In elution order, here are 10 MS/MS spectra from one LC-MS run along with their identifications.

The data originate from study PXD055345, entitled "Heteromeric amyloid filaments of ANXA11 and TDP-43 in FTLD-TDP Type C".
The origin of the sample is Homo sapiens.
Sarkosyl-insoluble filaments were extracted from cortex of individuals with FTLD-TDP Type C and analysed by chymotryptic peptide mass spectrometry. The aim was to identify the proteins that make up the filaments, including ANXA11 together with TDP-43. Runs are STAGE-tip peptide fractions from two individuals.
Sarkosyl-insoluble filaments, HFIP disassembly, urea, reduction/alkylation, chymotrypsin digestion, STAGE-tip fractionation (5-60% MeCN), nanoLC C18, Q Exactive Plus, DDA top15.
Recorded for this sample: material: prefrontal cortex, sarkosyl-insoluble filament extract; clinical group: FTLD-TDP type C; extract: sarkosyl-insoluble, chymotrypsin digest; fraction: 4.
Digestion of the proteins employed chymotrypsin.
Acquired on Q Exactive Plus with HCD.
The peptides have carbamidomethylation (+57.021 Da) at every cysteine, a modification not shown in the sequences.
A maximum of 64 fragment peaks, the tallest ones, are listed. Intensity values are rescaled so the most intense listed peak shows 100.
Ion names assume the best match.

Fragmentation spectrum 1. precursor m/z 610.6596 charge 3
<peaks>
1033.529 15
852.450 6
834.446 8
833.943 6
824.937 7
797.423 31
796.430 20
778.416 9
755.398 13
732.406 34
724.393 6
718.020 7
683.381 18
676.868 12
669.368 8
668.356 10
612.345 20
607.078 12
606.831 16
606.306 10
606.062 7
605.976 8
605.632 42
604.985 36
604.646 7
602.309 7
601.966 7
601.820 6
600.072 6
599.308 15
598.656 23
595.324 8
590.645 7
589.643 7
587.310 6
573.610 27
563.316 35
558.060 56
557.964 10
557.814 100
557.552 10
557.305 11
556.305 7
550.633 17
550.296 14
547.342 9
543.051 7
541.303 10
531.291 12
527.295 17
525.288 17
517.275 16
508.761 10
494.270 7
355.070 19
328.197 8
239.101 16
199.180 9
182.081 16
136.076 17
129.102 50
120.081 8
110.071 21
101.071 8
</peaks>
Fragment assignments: y1 +Y (182.081), y2 +G (239.101), y9 (1033.529), y9²⁺ (517.275), b5 (612.345), b6 +A (683.381), b7 +N (797.423), b12²⁺ (668.356), b13²⁺ +K (732.406), b14²⁺ +Q (796.430), b15²⁺ +G (824.937), y9-NH3²⁺ (508.761), b5-NH3 (595.324), a2 (199.180), p-H2O³⁺ (604.646), p-NH3³⁺ (604.985), immonium Q (101.071), immonium Y (136.076)
First choice: LLRNDANPGIRDKQGY
Estimated confidence: 90%

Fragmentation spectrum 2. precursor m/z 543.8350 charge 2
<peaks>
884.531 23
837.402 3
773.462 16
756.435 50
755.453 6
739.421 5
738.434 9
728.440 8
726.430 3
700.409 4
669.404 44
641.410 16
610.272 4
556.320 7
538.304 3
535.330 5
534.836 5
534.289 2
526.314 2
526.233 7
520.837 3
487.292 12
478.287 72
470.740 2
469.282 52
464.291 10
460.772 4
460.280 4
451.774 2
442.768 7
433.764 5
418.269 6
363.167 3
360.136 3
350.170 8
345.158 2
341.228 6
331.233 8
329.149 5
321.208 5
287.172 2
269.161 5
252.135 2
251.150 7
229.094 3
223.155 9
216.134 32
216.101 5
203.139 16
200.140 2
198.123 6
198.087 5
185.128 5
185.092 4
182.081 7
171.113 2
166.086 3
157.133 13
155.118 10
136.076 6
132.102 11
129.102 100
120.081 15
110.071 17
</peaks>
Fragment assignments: y1 +L (132.102), y2 +A (203.139), y3 +K (331.233), y4 +S (418.269), y8²⁺ (451.774), b2 +AI (185.128), b3 +R (341.228), b5 +QS (556.320), b6 +I (669.404), b7 +S (756.435), b8 +K (884.531), b8²⁺ (442.768), b9²⁺ +A (478.287), b5-H2O (538.304), b8-H2O²⁺ (433.764), a2 (157.133), a6 (641.410), a7 (728.440), int(SK-H2O) (198.123), int(KA) (200.140), int(SK) (216.134), int(SKA-H2O) (269.161), int(SKA) (287.172)
First choice: AIRQSISKAL
Estimated confidence: 99%

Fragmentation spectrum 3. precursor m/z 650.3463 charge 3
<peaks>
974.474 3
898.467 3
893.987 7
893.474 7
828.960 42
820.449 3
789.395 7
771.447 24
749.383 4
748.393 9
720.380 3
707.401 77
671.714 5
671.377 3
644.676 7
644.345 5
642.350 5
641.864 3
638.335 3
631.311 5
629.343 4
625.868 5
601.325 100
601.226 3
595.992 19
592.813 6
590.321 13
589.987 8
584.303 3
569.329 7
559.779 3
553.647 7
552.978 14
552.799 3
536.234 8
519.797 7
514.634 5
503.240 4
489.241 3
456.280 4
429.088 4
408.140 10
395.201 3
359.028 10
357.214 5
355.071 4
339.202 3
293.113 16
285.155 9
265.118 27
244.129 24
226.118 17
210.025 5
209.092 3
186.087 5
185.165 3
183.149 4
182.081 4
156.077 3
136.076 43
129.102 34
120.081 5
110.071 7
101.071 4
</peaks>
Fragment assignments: y1 +Y (182.081), y9²⁺ (552.799), y10²⁺ +P (601.325), y12²⁺ +IV (707.401), y13²⁺ +K (771.447), y13³⁺ (514.634), y14²⁺ +D (828.960), y14³⁺ (552.978), y15²⁺ +E (893.474), y15³⁺ (595.992), b2 +YE (293.113), b3 +D (408.140), b4 +K (536.234), b6 +IV (748.393), y6-NH3 (789.395), y6-NH3²⁺ (395.201), y8-NH3 (974.474), y10-NH3²⁺ (592.813), y11-NH3²⁺ (642.350), y14-NH3²⁺ (820.449), b5-H2O (631.311), a2 (265.118), p-H2O³⁺ (644.345), p-NH3³⁺ (644.676), int(GQ) (186.087), int(QP) (226.118), int(DK) (244.129), int(DKI) (357.214), int(DKIV) (456.280), immonium Q (101.071), immonium Y (136.076)
First choice: YEDKIVPIGQPSQRRY
Estimated confidence: 90%

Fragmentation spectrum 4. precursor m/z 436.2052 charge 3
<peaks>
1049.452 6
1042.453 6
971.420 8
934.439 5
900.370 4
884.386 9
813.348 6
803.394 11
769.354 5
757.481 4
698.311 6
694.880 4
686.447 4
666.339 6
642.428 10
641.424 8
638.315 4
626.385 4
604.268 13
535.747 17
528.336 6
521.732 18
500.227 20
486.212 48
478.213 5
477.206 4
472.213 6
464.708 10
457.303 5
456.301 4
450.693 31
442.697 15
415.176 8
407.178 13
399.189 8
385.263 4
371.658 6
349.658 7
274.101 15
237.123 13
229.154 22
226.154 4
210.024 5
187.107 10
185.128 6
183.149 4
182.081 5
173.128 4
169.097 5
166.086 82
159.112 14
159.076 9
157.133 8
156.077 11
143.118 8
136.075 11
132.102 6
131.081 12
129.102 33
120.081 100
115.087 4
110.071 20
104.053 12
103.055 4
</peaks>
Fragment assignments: y1 +F (166.086), y2 +A (237.123), y6 (666.339), y7 +H (803.394), y8 +M (934.439), y9 +D (1049.452), y11²⁺ +SA (604.268), b2 +VS (187.107), b7²⁺ (399.189), b8²⁺ +M (464.708), b9²⁺ +A (500.227), b10²⁺ +A (535.747), b2-H2O (169.097), a2 (159.112), int(SA-CO) (131.081), int(SA) (159.076), int(SAD) (274.101), immonium M (104.053), immonium H (110.071), immonium F (120.081)
First choice: VSADMHRMAAAF
Estimated confidence: 99%

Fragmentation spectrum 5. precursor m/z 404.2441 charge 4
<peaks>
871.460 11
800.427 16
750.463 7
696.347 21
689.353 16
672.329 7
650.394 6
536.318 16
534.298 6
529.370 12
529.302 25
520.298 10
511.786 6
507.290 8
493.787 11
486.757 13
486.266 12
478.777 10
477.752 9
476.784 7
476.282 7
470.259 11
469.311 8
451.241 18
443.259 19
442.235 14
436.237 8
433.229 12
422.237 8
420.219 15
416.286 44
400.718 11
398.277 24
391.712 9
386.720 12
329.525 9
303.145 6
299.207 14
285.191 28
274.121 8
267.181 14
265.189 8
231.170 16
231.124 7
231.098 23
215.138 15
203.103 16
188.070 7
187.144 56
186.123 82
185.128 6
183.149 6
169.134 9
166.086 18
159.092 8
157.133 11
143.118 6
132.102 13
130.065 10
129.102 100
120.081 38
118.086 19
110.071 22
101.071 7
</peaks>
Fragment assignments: y1 +L (132.102), y2 +V (231.170), y4 +GK (416.286), y5 +I (529.370), y5²⁺ (265.189), b2 +TL (215.138), b3²⁺ +R (186.123), b4 +D (486.266), b6 +EG (672.329), b7 +K (800.427), b7²⁺ (400.718), b8²⁺ +T (451.241), y4-H2O (398.277), b7-H2O²⁺ (391.712), b8-H2O²⁺ (442.235), b10-H2O²⁺ (534.298), a2 (187.144), int(GKV) (285.191), int(IGK) (299.207)
First choice: TLRDEGKTIAIGKVL
Estimated confidence: 99%

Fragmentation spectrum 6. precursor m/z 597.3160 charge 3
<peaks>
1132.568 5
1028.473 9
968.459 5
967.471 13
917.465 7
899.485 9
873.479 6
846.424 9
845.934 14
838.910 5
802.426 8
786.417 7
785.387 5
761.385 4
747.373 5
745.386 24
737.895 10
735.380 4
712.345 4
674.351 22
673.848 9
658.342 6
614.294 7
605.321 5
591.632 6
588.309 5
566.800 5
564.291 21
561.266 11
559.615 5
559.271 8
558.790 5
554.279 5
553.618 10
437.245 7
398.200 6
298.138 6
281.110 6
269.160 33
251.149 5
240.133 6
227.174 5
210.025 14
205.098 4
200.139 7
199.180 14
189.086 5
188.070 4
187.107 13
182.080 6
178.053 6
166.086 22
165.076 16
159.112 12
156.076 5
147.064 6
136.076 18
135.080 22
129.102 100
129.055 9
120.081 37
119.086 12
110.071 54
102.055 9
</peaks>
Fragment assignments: y2 +HL (269.160), y3 +E (398.200), y4 +Y (561.266), y5 +L (674.351), y6 +A (745.386), y7 +K (873.479), y7²⁺ (437.245), y10²⁺ +TSA (566.800), y12²⁺ +DV (673.848), y13²⁺ +K (737.895), y14²⁺ +E (802.426), y15²⁺ +S (845.934), y15³⁺ (564.291), b2 +VS (187.107), b5 +EKD (559.271), b6 +V (658.342), b8 +TS (846.424), b9 +A (917.465), b11²⁺ +KA (558.790), b14²⁺ +LYE (761.385), y2-H2O (251.149), b3-H2O (298.138), a2 (159.112), p-NH3³⁺ (591.632), int(TS) (189.086), int(AK) (200.139), immonium E (102.055), immonium H (110.071), immonium Y (136.076)
First choice: VSEKDVTSAKALYEHL
Estimated confidence: 99%

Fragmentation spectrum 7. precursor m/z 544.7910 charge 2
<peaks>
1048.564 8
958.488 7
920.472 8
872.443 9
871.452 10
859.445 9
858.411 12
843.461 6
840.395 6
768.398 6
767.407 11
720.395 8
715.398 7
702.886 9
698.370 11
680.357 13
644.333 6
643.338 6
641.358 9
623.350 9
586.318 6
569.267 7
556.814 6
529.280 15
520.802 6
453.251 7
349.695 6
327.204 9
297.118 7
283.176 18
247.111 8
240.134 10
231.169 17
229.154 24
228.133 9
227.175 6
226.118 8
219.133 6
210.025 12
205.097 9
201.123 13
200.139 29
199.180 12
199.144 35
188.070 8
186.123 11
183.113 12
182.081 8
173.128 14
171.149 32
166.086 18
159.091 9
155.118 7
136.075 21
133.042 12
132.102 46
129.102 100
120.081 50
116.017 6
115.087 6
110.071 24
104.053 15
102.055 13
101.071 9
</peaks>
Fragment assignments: y1 +L (132.102), y2 +V (231.169), b2 +VV (199.144), b8 (641.358), b9 +G (698.370), b10 +C (858.411), b8-H2O (623.350), b10-H2O (840.395), a2 (171.149), int(VGA) (228.133), int(VVGA) (327.204), immonium C(cam) (133.042)
First choice: VVVGAGSAGCVL
Estimated confidence: 90%

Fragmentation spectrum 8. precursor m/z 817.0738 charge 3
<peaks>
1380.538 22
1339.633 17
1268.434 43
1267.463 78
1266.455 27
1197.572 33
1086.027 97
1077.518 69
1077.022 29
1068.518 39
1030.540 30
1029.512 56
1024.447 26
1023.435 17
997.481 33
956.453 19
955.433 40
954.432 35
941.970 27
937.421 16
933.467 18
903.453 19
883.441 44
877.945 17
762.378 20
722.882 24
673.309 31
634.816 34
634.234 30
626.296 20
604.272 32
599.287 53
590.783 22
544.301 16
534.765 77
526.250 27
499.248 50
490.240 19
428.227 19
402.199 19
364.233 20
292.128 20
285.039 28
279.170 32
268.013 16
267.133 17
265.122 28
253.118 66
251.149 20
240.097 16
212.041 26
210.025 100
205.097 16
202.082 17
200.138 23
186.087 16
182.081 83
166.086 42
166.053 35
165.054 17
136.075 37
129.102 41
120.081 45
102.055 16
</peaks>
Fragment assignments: y1 +F (166.086), y2 +I (279.170), b5 (673.309), b7 +PL (883.441), b8 +N (997.481), b8²⁺ (499.248), b9 +A (1068.518), b9²⁺ (534.765), b10 +E (1197.572), b10²⁺ (599.287), b11²⁺ +A (634.816), b12 +A (1339.633), b16²⁺ (877.945), b17²⁺ +Q (941.970), b20²⁺ +SSN (1086.027), b8-H2O²⁺ (490.240), b9-NH3²⁺ (526.250), b10-NH3²⁺ (590.783), b11-NH3²⁺ (626.296), b17-NH3²⁺ (933.467), b20-H2O²⁺ (1077.022), b20-NH3²⁺ (1077.518), int(NA) (186.087), int(SN) (202.082), int(SSNI) (402.199), immonium E (102.055), immonium F (120.081)
First choice: QIRDCPLNAEAASSKLQSSNIF
Estimated confidence: 99%

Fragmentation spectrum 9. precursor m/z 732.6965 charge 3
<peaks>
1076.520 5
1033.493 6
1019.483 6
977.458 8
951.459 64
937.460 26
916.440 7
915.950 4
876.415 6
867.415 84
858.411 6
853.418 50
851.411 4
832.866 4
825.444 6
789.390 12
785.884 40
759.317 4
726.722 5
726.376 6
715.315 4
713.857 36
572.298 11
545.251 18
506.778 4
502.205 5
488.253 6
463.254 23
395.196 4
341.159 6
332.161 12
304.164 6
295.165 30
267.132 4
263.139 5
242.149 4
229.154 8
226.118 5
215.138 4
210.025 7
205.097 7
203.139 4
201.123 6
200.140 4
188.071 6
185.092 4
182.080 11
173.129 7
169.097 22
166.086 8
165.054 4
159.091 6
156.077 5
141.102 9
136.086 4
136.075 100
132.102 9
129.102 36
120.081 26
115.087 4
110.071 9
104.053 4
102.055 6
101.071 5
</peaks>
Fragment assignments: y1 +L (132.102), y2 +Y (295.165), y4 +PA (463.254), b9²⁺ (506.778), b10²⁺ +M (572.298), b13²⁺ +PAD (713.857), b15²⁺ +SG (785.884), b16²⁺ +Y (867.415), b17²⁺ +P (915.950), b18²⁺ +A (951.459), b5-H2O²⁺ (263.139), b16-H2O²⁺ (858.411), int(PA-CO) (141.102), int(PA) (169.097), int(IS-CO) (173.129), int(IS) (201.123), int(YPA) (332.161), immonium E (102.055), immonium M (104.053), immonium Y (136.075)
First choice: REISGRLAEMPADSGYPAYL
Estimated confidence: 90%

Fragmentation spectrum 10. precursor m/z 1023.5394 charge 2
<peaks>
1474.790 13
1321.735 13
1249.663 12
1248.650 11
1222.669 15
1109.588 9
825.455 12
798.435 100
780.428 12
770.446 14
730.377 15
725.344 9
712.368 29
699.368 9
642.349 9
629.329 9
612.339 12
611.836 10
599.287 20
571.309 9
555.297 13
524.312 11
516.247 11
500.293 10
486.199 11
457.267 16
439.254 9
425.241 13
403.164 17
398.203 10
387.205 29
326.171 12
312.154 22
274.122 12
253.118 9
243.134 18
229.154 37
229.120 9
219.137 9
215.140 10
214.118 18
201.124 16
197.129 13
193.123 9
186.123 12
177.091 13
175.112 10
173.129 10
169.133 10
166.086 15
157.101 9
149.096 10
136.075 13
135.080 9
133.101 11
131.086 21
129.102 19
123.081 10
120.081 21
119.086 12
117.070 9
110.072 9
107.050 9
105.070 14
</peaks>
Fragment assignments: y1 +F (166.086), y2 +S (253.118), y8 (725.344), y13 (1248.650), b5 (571.309), b6 +A (642.349), b7 +G (699.368), b8 +V (798.435), b11 +PVD (1109.588), b11²⁺ (555.297), b12 +L (1222.669), b12²⁺ (611.836), b13 +V (1321.735), b4-NH3 (425.241), b8-H2O (780.428), a8 (770.446), int(VGG) (214.118), int(PVD) (312.154), int(PVDLV) (524.312), immonium F (120.081), b12²⁺ isotope (612.339), y13 isotope (1249.663)
First choice: KALEEAGVPVDLVGGTSIGSF
Estimated confidence: 90%